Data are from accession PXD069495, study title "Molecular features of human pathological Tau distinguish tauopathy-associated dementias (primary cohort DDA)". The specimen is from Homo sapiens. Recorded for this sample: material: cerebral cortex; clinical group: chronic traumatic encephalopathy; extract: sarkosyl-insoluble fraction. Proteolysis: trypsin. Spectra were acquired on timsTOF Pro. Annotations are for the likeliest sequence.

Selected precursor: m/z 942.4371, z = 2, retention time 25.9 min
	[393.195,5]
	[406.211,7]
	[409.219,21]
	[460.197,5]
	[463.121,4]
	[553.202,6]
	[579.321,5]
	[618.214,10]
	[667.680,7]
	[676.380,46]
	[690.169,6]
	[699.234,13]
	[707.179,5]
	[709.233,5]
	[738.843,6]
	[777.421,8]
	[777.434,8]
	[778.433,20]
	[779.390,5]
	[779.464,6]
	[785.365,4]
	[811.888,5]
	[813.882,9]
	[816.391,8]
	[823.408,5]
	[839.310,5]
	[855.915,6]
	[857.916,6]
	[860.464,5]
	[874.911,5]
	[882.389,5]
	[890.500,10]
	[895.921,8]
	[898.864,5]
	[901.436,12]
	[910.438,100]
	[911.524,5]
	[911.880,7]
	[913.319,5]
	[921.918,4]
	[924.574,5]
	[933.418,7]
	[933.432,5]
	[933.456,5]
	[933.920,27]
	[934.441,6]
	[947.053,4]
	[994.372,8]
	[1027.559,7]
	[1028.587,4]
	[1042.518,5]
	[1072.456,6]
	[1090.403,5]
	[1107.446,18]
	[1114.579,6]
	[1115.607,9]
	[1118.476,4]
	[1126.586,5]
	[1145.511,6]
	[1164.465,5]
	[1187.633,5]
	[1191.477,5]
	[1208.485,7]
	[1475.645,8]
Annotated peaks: y6 at 676.380, parent-NH3(2+) at 933.920, y3 at 409.219, b9 at 1107.446, b5 at 699.234, y8 at 890.500, b13 at 1475.645, b8 at 994.372, y7 at 777.421, y9 at 1027.559, b10 at 1208.485, y10 at 1114.579, b9-NH3 at 1090.403, b10-NH3 at 1191.477, y5 at 579.321, parent-H2O(2+) at 933.432
Plausible peptides:
#1 [Formyl]-HNNC[Propionamide]MASHLTPAVYAR, medium, 65%